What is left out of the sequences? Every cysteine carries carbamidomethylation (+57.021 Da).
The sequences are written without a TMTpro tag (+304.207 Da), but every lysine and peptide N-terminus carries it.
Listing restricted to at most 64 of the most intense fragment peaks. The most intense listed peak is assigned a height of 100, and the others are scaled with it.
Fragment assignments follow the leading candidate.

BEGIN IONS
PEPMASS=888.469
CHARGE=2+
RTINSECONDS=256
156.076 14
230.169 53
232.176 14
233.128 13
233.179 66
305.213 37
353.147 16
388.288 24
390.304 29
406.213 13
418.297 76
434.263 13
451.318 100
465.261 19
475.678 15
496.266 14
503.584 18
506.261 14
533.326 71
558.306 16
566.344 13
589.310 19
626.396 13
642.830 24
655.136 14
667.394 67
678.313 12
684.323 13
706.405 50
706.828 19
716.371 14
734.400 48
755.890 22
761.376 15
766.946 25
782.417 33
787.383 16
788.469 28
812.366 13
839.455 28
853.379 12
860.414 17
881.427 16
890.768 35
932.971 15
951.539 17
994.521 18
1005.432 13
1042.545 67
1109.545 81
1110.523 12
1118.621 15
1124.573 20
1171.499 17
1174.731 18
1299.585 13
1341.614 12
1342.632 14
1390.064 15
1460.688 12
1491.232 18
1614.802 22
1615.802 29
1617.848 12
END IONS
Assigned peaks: y1 +K (451.32), y2 +D (566.34), y3 +T (667.39), y4 +D (782.42), y6 +PY (1042.55), b1 +I (418.30), b2 +D (533.33), b4 +SN (734.40), b6 +PY (994.52), b7 +D (1109.55), y9-NH3 (1341.61), a1 (390.30), a4 (706.41), tag ion (305.21)
Match: IDSNPYDTDK
Probability correct: 0.99
Could also be: none close
Modifications: only the fixed ones
Calculated monoisotopic mass: 1774.9234 Da
Matched intensity: 43%
Bonds covered: 7 of 9
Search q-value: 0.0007
Taxon: Homo sapiens
Precursor neutral mass: 1774.923 Da
Specificity: one end was not made by the enzyme
Residues the ladder does not order: S3-N4, P5-Y6

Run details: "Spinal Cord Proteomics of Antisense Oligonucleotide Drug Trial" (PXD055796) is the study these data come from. The sample was taken from Homo sapiens. Recorded for this sample: run type: fraction series; material: spinal cord tissue; extract: high-pH reversed-phase peptide fraction; fraction: 60. The sample was digested using trypsin. Mass spectrometer Orbitrap Astral, fragmentation HCD.